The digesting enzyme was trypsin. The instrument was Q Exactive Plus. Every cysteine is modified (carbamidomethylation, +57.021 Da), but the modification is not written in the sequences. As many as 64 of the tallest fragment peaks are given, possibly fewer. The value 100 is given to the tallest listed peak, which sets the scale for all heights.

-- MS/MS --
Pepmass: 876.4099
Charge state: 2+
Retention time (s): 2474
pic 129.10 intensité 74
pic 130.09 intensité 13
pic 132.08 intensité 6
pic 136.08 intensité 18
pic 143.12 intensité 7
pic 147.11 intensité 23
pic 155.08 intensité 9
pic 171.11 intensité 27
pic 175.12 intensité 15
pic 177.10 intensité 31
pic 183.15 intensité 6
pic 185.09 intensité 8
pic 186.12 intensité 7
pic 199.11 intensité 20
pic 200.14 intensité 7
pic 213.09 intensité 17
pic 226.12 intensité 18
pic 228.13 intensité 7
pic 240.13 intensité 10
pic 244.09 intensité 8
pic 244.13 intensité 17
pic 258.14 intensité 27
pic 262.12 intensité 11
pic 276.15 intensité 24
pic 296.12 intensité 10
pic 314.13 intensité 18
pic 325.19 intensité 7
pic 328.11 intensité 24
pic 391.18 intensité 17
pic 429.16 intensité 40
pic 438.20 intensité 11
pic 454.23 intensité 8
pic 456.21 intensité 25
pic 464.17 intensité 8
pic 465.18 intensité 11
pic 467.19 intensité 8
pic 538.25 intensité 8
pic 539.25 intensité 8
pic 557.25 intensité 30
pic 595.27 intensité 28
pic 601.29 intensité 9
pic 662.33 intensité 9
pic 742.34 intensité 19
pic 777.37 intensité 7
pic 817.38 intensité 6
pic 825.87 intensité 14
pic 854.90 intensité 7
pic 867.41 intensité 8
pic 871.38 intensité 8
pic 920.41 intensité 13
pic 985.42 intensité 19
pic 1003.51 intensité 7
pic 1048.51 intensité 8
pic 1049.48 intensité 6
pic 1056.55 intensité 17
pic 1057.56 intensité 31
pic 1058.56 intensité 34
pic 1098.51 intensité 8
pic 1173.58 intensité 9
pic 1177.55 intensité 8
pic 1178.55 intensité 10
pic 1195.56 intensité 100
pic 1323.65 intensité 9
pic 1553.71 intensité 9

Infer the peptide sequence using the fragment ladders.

With a charge of 2+, the precursor at m/z 876.4099 amounts to 1750.805 Da as a neutral molecule.

y series, C-terminal end first, starting from the mass of water plus a proton (19.018):
y1 147.11: +128.09 = K
y2 276.15: +129.04 = E
y3 391.18: +115.03 = D
y4 538.25: +147.07 = F
y5 595.27: +57.02 = G
y6 742.34: +147.07 = F
y7 871.38: +129.04 = E
y8 985.42: +114.04 = N
y9 1098.51: +113.09 = L/I
y10 1195.56: +97.05 = P
y11 1323.65: +128.09 = K
y13 1553.71: +230.06 = possibly D + D
Difference between MH+ and the last y ion: 198.10 = a mass that would fit P + T

Reading from the N-terminal end, the b series starts at a proton (1.007):
b2 199.11: +198.10 = a mass that would fit P + T
b3 314.13: +115.02 = D
b4 429.16: +115.03 = D
b5 557.25: +128.09 = K

Partial sequence: {198.10}DDKPLNEFGFDEK. I and L are not distinguished.

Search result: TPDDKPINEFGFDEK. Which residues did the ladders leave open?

198.10 = TP (calculated 198.100)
Peptide mass: 1750.805 Da (calculated).

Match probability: 0.99
Assigned peaks:
129.10 y1-H2O
130.09 y1-NH3
147.11 y1
171.11 a2
185.09 PD-CO internal
199.11 b2
200.14 IN-CO internal
213.09 PD internal
228.13 IN internal
244.09 NE internal
244.13 DK internal
258.14 y2-H2O
276.15 y2
296.12 b3-H2O
314.13 b3
325.19 PIN internal
328.11 PDD internal
391.18 y3
429.16 b4
454.23 PINE internal
456.21 PDDK internal
467.19 FGFD internal
538.25 y4
539.25 b5-H2O
557.25 b5
595.27 y5
601.29 PINEF internal
662.33 y11^2
742.34 y6
817.38 y14-NH3^2
825.87 y14^2
867.41 prec-H2O^2
871.38 y7
985.42 y8
1098.51 y9
1177.55 y10-H2O
1178.55 y10-H2O 13C
1195.56 y10
1323.65 y11
1553.71 y13